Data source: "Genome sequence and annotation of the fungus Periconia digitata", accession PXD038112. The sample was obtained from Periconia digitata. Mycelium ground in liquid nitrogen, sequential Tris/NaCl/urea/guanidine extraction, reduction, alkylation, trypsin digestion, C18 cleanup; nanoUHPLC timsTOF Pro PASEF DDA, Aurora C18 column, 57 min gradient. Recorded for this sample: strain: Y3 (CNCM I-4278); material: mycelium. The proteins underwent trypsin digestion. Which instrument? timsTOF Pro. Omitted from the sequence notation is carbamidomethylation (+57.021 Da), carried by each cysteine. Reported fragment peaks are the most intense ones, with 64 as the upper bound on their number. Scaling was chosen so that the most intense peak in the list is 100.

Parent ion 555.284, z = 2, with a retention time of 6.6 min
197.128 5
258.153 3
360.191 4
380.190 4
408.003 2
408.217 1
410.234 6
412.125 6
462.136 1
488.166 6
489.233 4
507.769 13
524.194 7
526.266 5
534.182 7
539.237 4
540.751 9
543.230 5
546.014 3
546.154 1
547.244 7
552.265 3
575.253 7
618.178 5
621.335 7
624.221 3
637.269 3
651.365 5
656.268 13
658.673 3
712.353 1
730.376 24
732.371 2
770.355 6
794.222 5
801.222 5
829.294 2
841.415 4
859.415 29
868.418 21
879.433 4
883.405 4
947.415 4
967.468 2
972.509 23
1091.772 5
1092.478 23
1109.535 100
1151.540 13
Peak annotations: y3 (360.19) | y4 (489.23) | y6 (730.38) | y7 (859.42) | y8 (972.51) | b3 (380.19) | b5 (621.34) | y6-18 (712.35) | y7-18 (841.42) | b6-18 (732.37)
Proposed peptide: HLEQIEQGR
P(correct): 98%
Competing matches: none
Modifications: none
Intensity explained: 24%
Cleavages seen: 5 of 8
Protein match: Glucose-6-phosphate 1-dehydrogenase (PDIGIT_LOCUS6384, A0A9W4UBU6)
Protein positions: 116-124
Precursor neutral mass: 1108.553 Da
Order not shown by the fragments: Q4-I5, Q7-R9